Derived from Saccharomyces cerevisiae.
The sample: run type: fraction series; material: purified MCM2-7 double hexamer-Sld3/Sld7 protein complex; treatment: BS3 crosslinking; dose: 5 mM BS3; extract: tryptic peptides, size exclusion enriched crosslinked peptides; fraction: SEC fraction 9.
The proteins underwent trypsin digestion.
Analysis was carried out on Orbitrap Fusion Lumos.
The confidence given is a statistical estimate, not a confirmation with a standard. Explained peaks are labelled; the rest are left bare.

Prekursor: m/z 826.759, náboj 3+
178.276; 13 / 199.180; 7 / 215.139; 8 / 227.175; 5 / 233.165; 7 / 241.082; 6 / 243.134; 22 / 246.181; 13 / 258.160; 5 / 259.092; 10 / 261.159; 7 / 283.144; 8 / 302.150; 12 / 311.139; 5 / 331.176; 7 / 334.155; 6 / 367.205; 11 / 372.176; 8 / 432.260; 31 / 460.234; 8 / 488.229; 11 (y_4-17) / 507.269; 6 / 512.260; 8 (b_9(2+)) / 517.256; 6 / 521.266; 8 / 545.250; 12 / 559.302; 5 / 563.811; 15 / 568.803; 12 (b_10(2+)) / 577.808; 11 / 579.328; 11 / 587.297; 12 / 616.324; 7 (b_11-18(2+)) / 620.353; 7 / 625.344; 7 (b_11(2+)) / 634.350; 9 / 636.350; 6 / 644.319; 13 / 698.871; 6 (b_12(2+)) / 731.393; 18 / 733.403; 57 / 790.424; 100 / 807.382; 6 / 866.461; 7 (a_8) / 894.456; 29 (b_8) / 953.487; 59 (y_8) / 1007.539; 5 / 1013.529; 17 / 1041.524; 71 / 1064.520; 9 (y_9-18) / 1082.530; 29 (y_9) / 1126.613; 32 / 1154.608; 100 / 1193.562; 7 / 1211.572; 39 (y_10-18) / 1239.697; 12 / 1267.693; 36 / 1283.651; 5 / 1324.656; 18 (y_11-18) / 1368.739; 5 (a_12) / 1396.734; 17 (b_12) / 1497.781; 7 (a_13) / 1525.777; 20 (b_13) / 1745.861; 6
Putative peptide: IHNTSRGQEIIFEITSFTQEK
Probability correct: 90%
Formula: C109H172N30O36
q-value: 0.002
Measured neutral mass: 2477.255 Da
Order not shown by the fragments: I1-Q8, I14-K21